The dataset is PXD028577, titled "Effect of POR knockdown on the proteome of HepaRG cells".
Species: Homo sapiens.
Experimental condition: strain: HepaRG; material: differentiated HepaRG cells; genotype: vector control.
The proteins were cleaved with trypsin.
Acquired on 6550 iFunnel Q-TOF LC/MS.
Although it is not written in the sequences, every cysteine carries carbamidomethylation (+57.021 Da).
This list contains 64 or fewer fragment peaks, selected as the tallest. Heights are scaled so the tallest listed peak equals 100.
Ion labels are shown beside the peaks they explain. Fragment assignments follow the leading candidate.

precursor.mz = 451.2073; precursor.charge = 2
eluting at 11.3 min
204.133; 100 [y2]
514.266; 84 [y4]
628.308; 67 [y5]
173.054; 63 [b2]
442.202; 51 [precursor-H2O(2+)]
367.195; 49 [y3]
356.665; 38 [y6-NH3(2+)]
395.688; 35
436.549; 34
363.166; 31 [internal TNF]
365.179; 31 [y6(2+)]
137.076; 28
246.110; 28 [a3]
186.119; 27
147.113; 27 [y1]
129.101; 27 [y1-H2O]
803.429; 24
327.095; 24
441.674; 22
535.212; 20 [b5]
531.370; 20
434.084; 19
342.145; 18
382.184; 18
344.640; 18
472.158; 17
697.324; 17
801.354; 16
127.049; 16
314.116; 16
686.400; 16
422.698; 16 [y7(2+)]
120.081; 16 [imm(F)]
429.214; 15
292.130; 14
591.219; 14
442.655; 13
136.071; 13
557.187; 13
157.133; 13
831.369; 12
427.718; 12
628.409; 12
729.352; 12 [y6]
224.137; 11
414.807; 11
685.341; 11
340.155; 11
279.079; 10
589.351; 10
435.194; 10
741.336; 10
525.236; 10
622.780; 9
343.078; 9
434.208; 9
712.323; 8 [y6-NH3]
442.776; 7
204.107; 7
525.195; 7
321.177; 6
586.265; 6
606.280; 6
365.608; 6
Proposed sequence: GDTNFYGK, secure, 99%
Mods: none
Theoretical neutral mass: 900.3977 Da
Precursor mass error: +2.5 ppm
Explained intensity: 49%
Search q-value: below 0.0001
Residues the ladder does not order: none